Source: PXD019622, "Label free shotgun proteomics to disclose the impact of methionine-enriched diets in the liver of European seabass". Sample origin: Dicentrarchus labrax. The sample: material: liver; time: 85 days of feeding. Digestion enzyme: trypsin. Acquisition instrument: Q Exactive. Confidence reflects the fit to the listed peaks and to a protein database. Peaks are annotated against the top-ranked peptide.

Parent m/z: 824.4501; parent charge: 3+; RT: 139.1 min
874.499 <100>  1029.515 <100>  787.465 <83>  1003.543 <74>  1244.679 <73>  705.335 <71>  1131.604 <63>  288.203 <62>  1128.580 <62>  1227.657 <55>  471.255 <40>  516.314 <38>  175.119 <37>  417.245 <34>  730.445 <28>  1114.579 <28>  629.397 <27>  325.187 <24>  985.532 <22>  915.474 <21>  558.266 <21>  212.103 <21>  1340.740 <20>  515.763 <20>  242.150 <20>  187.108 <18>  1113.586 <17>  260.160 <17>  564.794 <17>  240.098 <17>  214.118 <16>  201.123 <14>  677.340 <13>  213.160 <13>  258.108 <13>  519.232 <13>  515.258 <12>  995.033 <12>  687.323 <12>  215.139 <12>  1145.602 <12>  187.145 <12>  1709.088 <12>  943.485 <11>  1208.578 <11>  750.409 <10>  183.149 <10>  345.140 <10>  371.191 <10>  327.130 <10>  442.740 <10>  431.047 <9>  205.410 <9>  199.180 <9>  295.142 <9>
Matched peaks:
175.119 → y1 +R
288.203 → y2 +I
417.245 → y3 +E
516.314 → y4 +V
629.397 → y5 +L
730.445 → y6 +T
787.465 → y7 +G
874.499 → y8 +S
1003.543 → y9 +E
1131.604 → y10 +Q
1244.679 → y11 +I
187.108 → b2 +SV
558.266 → b5 +YAH
705.335 → b6 +F
915.474 → b8 +PI
1029.515 → b9 +N
515.258 → b9++
1128.580 → b10 +V
564.794 → b10++
1227.657 → b11 +V
1340.740 → b12 +I
985.532 → y9-H2O
1113.586 → y10-H2O
1114.579 → y10-NH3
687.323 → b6-H2O
677.340 → a6
187.145 → TL-CO internal
213.160 → VI internal
214.118 → NV internal
215.139 → TL internal
240.098 → QE-H2O internal
242.150 → IQ internal
258.108 → QE internal
325.187 → PIN internal
327.130 → QES-H2O internal
345.140 → QES internal
371.191 → IQE internal
519.232 → YAHF internal
Possible peptides:
* SVYAHFPINVVIQESGTLVEIR, probability 99%
PTMs: none
Elemental formula: C113H179N29O33
Theoretical neutral mass: 2470.3220 Da
Error: +2.6 ppm
Explained intensity: 84%
Cleavages seen: 17 of 21
Source protein: Large ribosomal subunit protein uL6 (rpl9, A0A8C4IW25)
Location: 127-148
Species: Dicentrarchus labrax
Neutral mass: 2470.328 Da